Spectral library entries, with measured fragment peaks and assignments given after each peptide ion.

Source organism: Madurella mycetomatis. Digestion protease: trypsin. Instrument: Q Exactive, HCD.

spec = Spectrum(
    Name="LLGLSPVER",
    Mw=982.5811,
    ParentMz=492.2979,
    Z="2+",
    peaks=[
    (143.081, 33),
    (143.117, 46, "int. LG-CO"),
    (147.113, 44),
    (155.117, 16),
    (157.097, 27, "int. SP-CO"),
    (157.108, 19, "y1-H2O"),
    (157.134, 58),
    (158.092, 35, "y1-NH3"),
    (159.092, 16),
    (166.053, 30),
    (166.086, 23),
    (169.133, 95, "int. PV-CO"),
    (171.076, 18),
    (171.113, 62, "int. LG"),
    (171.149, 41),
    (173.056, 16),
    (173.129, 30, "int. LS-CO"),
    (175.119, 231, "y1"),
    (183.112, 21, "int. LS-H2O"),
    (185.092, 45, "int. SP"),
    (185.129, 29),
    (185.165, 71),
    (187.108, 23),
    (191.118, 22),
    (193.097, 32),
    (197.129, 101, "int. PV"),
    (199.108, 26),
    (199.143, 30),
    (199.180, 544, "a2"),
    (199.198, 35),
    (200.139, 30),
    (201.124, 51, "int. LS"),
    (211.107, 24, "int. VE-H2O"),
    (213.160, 21),
    (215.139, 39),
    (219.080, 35),
    (219.113, 19),
    (219.149, 83),
    (221.126, 22),
    (226.119, 50),
    (226.155, 22),
    (227.175, 167, "b2"),
    (228.135, 29),
    (229.119, 38, "int. VE"),
    (230.078, 54),
    (233.165, 70),
    (244.165, 24),
    (247.145, 33),
    (249.160, 65),
    (258.145, 34, "int. GLS"),
    (260.194, 20),
    (263.140, 21),
    (266.152, 21, "int. SPV-H2O"),
    (269.125, 62),
    (277.155, 28),
    (279.139, 37),
    (284.161, 57, "int. SPV"),
    (284.197, 135, "b3"),
    (287.135, 31, "y2-NH3"),
    (294.181, 44),
    (296.194, 21),
    (297.191, 26),
    (304.161, 24, "y2"),
    (326.172, 38, "int. PVE"),
    (339.165, 25),
    (365.219, 108),
    (369.179, 27),
    (375.132, 47),
    (448.291, 57),
    (454.264, 24),
    (483.257, 157, "y4-NH3"),
    (500.284, 232, "y4"),
    (515.332, 27),
    (539.265, 25),
    (557.296, 23),
    (569.302, 43, "y5-H2O"),
    (570.290, 60, "y5-NH3"),
    (587.313, 307, "y5"),
    (636.149, 28),
    (643.339, 28),
    (700.399, 72, "y6"),
    (721.366, 26),
    (727.405, 34),
    (739.401, 39),
    (740.400, 70, "y7-NH3"),
    (757.420, 999, "y7"),
    (796.172, 25),
    (870.499, 115, "y8"),
    (963.834, 26)
]
)
How sure: 99%

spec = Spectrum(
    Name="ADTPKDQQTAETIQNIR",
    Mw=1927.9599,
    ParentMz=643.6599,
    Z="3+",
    peaks=[
    (141.066, 212),
    (145.097, 74, "int. TA-CO"),
    (155.081, 64, "int. TA-H2O"),
    (158.092, 107, "y1-NH3"),
    (159.077, 194, "a2"),
    (167.081, 60),
    (173.092, 157, "int. TA"),
    (175.119, 462, "y1"),
    (183.077, 64, "int. AE-H2O"),
    (185.092, 59),
    (187.071, 389, "b2"),
    (187.144, 125),
    (195.076, 55),
    (199.107, 52, "int. TP"),
    (200.103, 130),
    (200.139, 68, "int. NI-CO"),
    (201.087, 61, "int. AE"),
    (212.102, 111, "int. QT-H2O"),
    (213.087, 107),
    (217.082, 60, "int. DT"),
    (226.082, 103),
    (226.119, 70),
    (226.155, 298, "int. PK"),
    (228.134, 69, "int. NI"),
    (230.114, 54, "int. QT"),
    (242.113, 58),
    (243.109, 280, "int. QN"),
    (244.092, 89, "int. DQ"),
    (271.140, 73),
    (271.176, 97, "y2-NH3"),
    (284.124, 87, "int. TAE-H2O"),
    (288.118, 180, "b3"),
    (288.203, 160, "y2"),
    (302.135, 66, "int. TAE"),
    (309.193, 49),
    (323.136, 56),
    (323.171, 57),
    (327.167, 68),
    (338.183, 64),
    (339.167, 86),
    (341.180, 84, "int. PKD"),
    (356.193, 192, "int. IQN"),
    (361.163, 52),
    (369.675, 95, "b7-H2O++"),
    (378.189, 101),
    (385.217, 154, "y3-NH3"),
    (391.195, 47),
    (402.197, 51),
    (402.245, 289, "y3"),
    (424.219, 62),
    (442.230, 55, "int. DTPK"),
    (452.214, 49),
    (466.708, 92),
    (469.241, 103, "int. PKDQ"),
    (475.223, 98),
    (484.227, 97, "b9-H2O++"),
    (486.267, 134),
    (512.294, 85, "y4-H2O"),
    (513.279, 238, "y4-NH3"),
    (530.306, 801, "y4"),
    (552.273, 62),
    (570.289, 143),
    (580.274, 98),
    (587.309, 57, "y10++"),
    (597.300, 220, "int. PKDQQ"),
    (626.364, 165, "y5-NH3"),
    (627.375, 50),
    (628.296, 73, "b6"),
    (654.326, 57),
    (663.311, 96),
    (680.337, 211),
    (681.328, 116),
    (698.343, 120, "int. PKDQQT"),
    (700.350, 118),
    (701.383, 60),
    (727.411, 53, "y6-NH3"),
    (738.344, 97, "b7-H2O"),
    (744.436, 934, "y6"),
    (752.370, 52),
    (756.358, 171, "b7"),
    (757.352, 70),
    (769.386, 74),
    (781.389, 67),
    (782.377, 47),
    (812.413, 49),
    (812.924, 57, "y14-NH3++"),
    (814.403, 71),
    (855.469, 233, "y7-H2O"),
    (873.478, 999, "y7"),
    (884.414, 103, "b8"),
    (902.469, 56),
    (926.503, 90, "y8-H2O"),
    (944.516, 562, "y8"),
    (968.462, 54),
    (1016.478, 57),
    (1017.490, 59),
    (1027.546, 77, "y9-H2O"),
    (1045.563, 265, "y9"),
    (1284.649, 52, "y11-NH3"),
    (1416.710, 53, "y12")
]
)
How sure: 99%

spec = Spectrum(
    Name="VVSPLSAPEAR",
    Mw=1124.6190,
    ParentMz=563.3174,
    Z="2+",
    peaks=[
    (143.118, 106),
    (147.112, 256),
    (155.081, 94),
    (157.097, 274),
    (157.134, 99),
    (158.092, 193, "y1-NH3"),
    (159.092, 94),
    (169.097, 103),
    (171.149, 542, "a2"),
    (175.119, 429, "y1"),
    (183.149, 287),
    (185.091, 256),
    (186.086, 118),
    (195.088, 118),
    (199.108, 91),
    (199.144, 210, "b2"),
    (201.123, 137),
    (204.134, 142),
    (211.143, 159),
    (219.149, 113),
    (225.098, 153),
    (227.101, 159),
    (228.097, 158),
    (232.141, 136),
    (233.091, 322),
    (246.156, 423, "y2"),
    (247.627, 107),
    (250.436, 132),
    (277.155, 125),
    (278.113, 264),
    (280.167, 205, "int. SPL-H2O"),
    (298.104, 118),
    (298.135, 140),
    (298.176, 130, "int. SPL"),
    (301.128, 107),
    (341.192, 213),
    (370.071, 187),
    (388.081, 274),
    (425.270, 217),
    (441.271, 192),
    (455.223, 205, "y4-NH3"),
    (472.251, 433, "y4"),
    (527.260, 340),
    (543.291, 291, "y5"),
    (594.932, 139),
    (617.334, 218),
    (618.343, 328),
    (626.324, 362),
    (630.322, 999, "y6"),
    (690.249, 137),
    (732.358, 253),
    (733.362, 478),
    (743.400, 350, "y7"),
    (785.266, 168),
    (840.454, 398, "y8"),
    (847.446, 195),
    (927.485, 620, "y9"),
    (928.508, 250)
]
)
How sure: 99%

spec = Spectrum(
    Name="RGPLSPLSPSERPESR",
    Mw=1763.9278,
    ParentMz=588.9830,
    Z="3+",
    peaks=[
    (140.082, 59),
    (155.081, 105, "int. GP"),
    (157.097, 83, "int. SP-CO"),
    (157.108, 86, "y1-H2O"),
    (158.092, 75, "y1-NH3"),
    (167.081, 59, "int. SP-H2O"),
    (169.061, 37),
    (169.109, 103),
    (175.119, 427, "y1"),
    (183.149, 103, "int. PL-CO"),
    (185.092, 42, "int. SP"),
    (186.088, 65),
    (189.087, 37, "int. SE-CO"),
    (195.113, 33),
    (197.103, 77, "b2-NH3"),
    (200.102, 32),
    (201.123, 56, "int. LS"),
    (211.144, 49, "int. PL"),
    (214.130, 59, "b2"),
    (217.082, 61, "int. SE"),
    (226.119, 70),
    (226.155, 81),
    (227.103, 53, "int. PE"),
    (233.165, 136),
    (238.118, 49),
    (240.097, 46),
    (244.130, 45),
    (245.124, 69, "y2-NH3"),
    (246.157, 54),
    (254.161, 36, "int. RP"),
    (255.144, 60),
    (256.149, 90, "b5++"),
    (257.129, 36),
    (261.159, 36),
    (262.150, 493, "y2"),
    (270.181, 39),
    (272.171, 999),
    (280.162, 35),
    (288.203, 100),
    (295.673, 73, "b6-H2O++"),
    (298.177, 68, "int. PLS"),
    (313.153, 42),
    (314.133, 51, "int. PSE"),
    (322.678, 144, "y5++"),
    (356.155, 44),
    (396.272, 65, "a4"),
    (424.266, 86, "b4"),
    (428.214, 44),
    (471.223, 56, "y4-NH3"),
    (476.255, 43),
    (479.240, 51, "y8++"),
    (483.300, 77, "a5"),
    (488.246, 197, "y4"),
    (489.256, 80),
    (493.289, 265, "b5-H2O"),
    (494.284, 59),
    (511.298, 398, "b5"),
    (573.303, 67),
    (577.635, 52),
    (578.983, 96),
    (579.309, 48),
    (582.981, 46, "prec-H2O+++"),
    (583.308, 253, "prec-NH3+++"),
    (593.279, 45),
    (619.312, 50, "y11-NH3++"),
    (619.834, 57),
    (627.824, 119, "y11++"),
    (635.296, 41),
    (640.750, 116),
    (641.262, 63),
    (671.345, 124, "y12++"),
    (693.441, 102, "a7"),
    (721.434, 112, "b7"),
    (728.388, 49),
    (738.907, 101),
    (744.396, 48),
    (752.400, 73, "b14++"),
    (752.899, 85, "b14++ iso1"),
    (753.406, 100, "b14++ iso2"),
    (776.405, 64, "y14++"),
    (780.474, 77, "a8"),
    (796.417, 75),
    (800.388, 58),
    (801.379, 82),
    (804.924, 210, "y15++"),
    (808.467, 126, "b8"),
    (809.908, 53),
    (819.394, 221),
    (843.400, 125, "y7-NH3"),
    (844.392, 74),
    (897.438, 51),
    (924.363, 96),
    (940.450, 255, "y8-NH3"),
    (984.483, 71),
    (1027.480, 133, "y9-NH3"),
    (1033.523, 53),
    (1121.597, 66, "b11"),
    (1126.435, 64),
    (1183.462, 58),
    (1280.484, 170)
]
)
How sure: 99%

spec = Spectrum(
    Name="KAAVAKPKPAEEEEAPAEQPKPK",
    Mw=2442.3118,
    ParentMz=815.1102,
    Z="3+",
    peaks=[
    (141.102, 120, "int. PA-CO"),
    (143.118, 43, "int. AV-CO"),
    (147.113, 34, "y1"),
    (155.118, 149),
    (158.964, 30),
    (169.097, 150, "int. PA"),
    (171.113, 57, "int. AV"),
    (182.129, 48, "b2-H2O"),
    (183.113, 72, "b2-NH3"),
    (183.149, 40),
    (197.128, 39),
    (200.140, 191, "b2"),
    (226.155, 999, "y2-H2O"),
    (241.082, 68, "int. EE-H2O"),
    (242.149, 96, "int. AAV"),
    (244.166, 486, "y2"),
    (253.166, 61, "b3-H2O"),
    (254.150, 73, "b3-NH3"),
    (258.108, 49, "int. EQ"),
    (259.092, 76, "int. EE"),
    (270.145, 34),
    (271.176, 99, "b3"),
    (298.140, 217, "int. PAE"),
    (299.210, 33, "int. VAK"),
    (313.188, 50, "int. AAVA"),
    (315.166, 62),
    (325.222, 38),
    (336.203, 45),
    (342.214, 30),
    (342.251, 125, "a4"),
    (353.218, 36, "b4-NH3"),
    (354.253, 48, "y3-H2O"),
    (370.246, 157, "b4"),
    (372.262, 37, "y3"),
    (388.137, 35, "int. EEE"),
    (398.206, 37),
    (413.288, 62, "a5"),
    (424.256, 44, "b5-NH3"),
    (426.198, 267, "int. PAEQ"),
    (427.187, 110),
    (441.282, 147, "b5"),
    (447.758, 145, "y8++"),
    (469.313, 291, "y4"),
    (497.236, 66),
    (556.222, 74, "int. PAEEE"),
    (569.373, 161, "b6"),
    (579.361, 52),
    (580.350, 122, "y5-NH3"),
    (597.372, 54, "y5"),
    (611.347, 36),
    (651.344, 119, "int. PAEQPK"),
    (652.337, 113),
    (666.427, 45, "b7"),
    (675.377, 66, "b13++"),
    (675.877, 86, "b13++ iso1"),
    (684.322, 34),
    (685.267, 82, "int. PAEEEE"),
    (722.410, 49),
    (726.411, 102, "y6"),
    (740.408, 43),
    (756.304, 99),
    (761.417, 37),
    (766.406, 39, "b15-H2O++"),
    (775.412, 126, "b15++"),
    (775.923, 69),
    (781.386, 38),
    (794.528, 41, "b8"),
    (797.456, 137, "y7"),
    (798.449, 44),
    (825.908, 74),
    (876.492, 55, "y8-H2O"),
    (894.505, 797, "y8"),
    (910.419, 53),
    (937.980, 48, "y17++"),
    (938.464, 49),
    (965.543, 212, "y9"),
    (981.458, 170),
    (988.517, 40),
    (1038.516, 49),
    (1094.585, 89, "y10"),
    (1109.540, 96),
    (1123.110, 52),
    (1134.812, 41),
    (1150.620, 68),
    (1158.620, 53),
    (1180.577, 52),
    (1205.626, 37, "y11-H2O"),
    (1223.611, 67),
    (1224.629, 67),
    (1246.082, 35),
    (1279.650, 69),
    (1350.698, 107),
    (1352.684, 98),
    (1407.624, 52),
    (1421.734, 43),
    (1549.825, 81, "b15"),
    (1649.803, 130, "y15"),
    (1681.050, 36),
    (1874.956, 51, "y17"),
    (1876.959, 59)
]
)
How sure: 99%